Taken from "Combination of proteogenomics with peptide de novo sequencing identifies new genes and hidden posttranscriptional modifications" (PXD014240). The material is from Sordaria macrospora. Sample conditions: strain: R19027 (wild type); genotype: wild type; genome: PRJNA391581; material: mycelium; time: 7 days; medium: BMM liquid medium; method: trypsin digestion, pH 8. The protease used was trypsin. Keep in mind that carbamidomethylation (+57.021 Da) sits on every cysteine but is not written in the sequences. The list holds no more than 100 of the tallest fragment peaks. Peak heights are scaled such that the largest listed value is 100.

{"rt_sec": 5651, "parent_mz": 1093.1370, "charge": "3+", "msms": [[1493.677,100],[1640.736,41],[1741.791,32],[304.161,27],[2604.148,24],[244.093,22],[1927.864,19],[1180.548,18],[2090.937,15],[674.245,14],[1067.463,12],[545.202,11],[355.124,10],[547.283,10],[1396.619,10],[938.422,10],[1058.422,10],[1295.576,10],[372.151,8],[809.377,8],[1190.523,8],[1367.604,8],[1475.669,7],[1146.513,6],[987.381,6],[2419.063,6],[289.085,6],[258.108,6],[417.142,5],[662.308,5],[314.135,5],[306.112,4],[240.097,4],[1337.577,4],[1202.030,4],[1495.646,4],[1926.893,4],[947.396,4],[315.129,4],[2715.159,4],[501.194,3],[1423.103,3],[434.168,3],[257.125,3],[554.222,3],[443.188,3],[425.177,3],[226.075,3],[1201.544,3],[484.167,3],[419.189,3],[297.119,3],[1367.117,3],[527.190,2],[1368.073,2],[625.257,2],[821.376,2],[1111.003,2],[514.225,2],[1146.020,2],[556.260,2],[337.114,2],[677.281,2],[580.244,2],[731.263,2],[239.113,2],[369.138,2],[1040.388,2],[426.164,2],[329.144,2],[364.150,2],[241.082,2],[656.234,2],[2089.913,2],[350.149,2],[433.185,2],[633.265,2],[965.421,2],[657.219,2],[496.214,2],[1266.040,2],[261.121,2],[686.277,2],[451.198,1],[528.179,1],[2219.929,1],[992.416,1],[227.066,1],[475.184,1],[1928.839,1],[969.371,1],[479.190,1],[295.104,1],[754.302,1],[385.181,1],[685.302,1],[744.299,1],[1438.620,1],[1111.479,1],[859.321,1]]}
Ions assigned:
304.161 → y2+
419.189 → y3+
547.283 → y4+
662.308 → y5+
809.377 → y6+
938.422 → y7+
1067.463 → y8+
1180.548 → y9+
1295.576 → y10+
1396.619 → y11+
1493.677 → y12+
1640.736 → y13+
1741.791 → y14+
1927.864 → y15+
2090.937 → y16+
1146.020 → y18++
2419.063 → y19+
2604.148 → y21+
289.085 → b2+
417.142 → b3+
545.202 → b4+
674.245 → b5+
731.263 → b6+
859.321 → b7+
987.381 → b8+
1058.422 → b9+
1475.669 → y12-H2O+
2715.159 → y22-H2O+
527.190 → b4-H2O+
528.179 → b4-NH3+
656.234 → b5-H2O+
657.219 → b5-NH3+
969.371 → b8-H2O+
240.097 → int. QE-H2O
244.093 → int. DQ
257.125 → int. QQ
258.108 → int. QE
297.119 → int. QEG-H2O
314.135 → int. PTD
315.129 → int. QEG
329.144 → int. QAE
350.149 → int. YW
364.150 → int. AEY
372.151 → int. DQQ
385.181 → int. GQQA
433.185 → int. YWT-H2O
443.188 → int. QQEG
451.198 → int. YWT
479.190 → int. EYW
501.194 → int. DQQE
556.260 → int. PTDLE
685.302 → int. PTDLEE
Sequences that fit:
1) [Acetyl]-MDQQEGQQAEYWTFPTDLEEFDKDER 99%
Mods: acetylation on the N-terminus | Molecular formula: C142H201N35O53S | Theoretical neutral mass: 3276.3830 Da | Matched intensity: 79% | Backbone bonds with an ion: 23 of 25 | Source protein: RRM domain-containing protein (SMACR_05729, A0A8S8ZG48) | Residues: 1-26 | Protein's organism: Sordaria macrospora | Stretches of unproven order: M1-D2, E25-R26